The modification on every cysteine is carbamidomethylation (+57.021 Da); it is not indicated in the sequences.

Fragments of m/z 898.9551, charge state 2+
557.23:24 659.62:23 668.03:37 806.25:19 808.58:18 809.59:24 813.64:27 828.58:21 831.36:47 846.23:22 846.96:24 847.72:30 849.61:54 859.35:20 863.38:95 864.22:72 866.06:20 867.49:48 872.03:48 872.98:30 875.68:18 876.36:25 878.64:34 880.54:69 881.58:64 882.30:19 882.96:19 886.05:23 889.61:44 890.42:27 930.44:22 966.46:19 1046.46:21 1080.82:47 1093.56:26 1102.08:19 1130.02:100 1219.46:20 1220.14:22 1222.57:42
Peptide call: AVGSFIEYVNEGGDIVK [secure, 99%]
Modified residues: none | Elemental formula: C81H125N19O27 | Error: -2.0 ppm | Explained intensity: 27% | Bonds covered: 5 of 16 | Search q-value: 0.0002 | Order not shown by the fragments: V2-I6, N10-K17
Peak labels:
557.23 24 b6-H2O+
659.62 23 ?
668.03 37 ?
806.25 19 ?
808.58 18 ?
809.59 24 ?
813.64 27 ?
828.58 21 ?
831.36 47 y8+
846.23 22 ?
846.96 24 ?
847.72 30 ?
849.61 54 ?
859.35 20 ?
863.38 95 y16++
864.22 72 ?
866.06 20 ?
867.49 48 b8+
872.03 48 ?
872.98 30 ?
875.68 18 ?
876.36 25 ?
878.64 34 ?
880.54 69 ?
881.58 64 ?
882.30 19 ?
882.96 19 ?
886.05 23 ?
889.61 44 precursor-H2O++
890.42 27 ?
930.44 22 y9+
966.46 19 b9+
1046.46 21 ?
1080.82 47 ?
1093.56 26 y10+
1102.08 19 ?
1130.02 100 ?
1219.46 20 ?
1220.14 22 ?
1222.57 42 y11+

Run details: Proteolysis: trypsin. MS/MS fragmentation: CID. The fragment scans are low resolution (about ±0.5 m/z).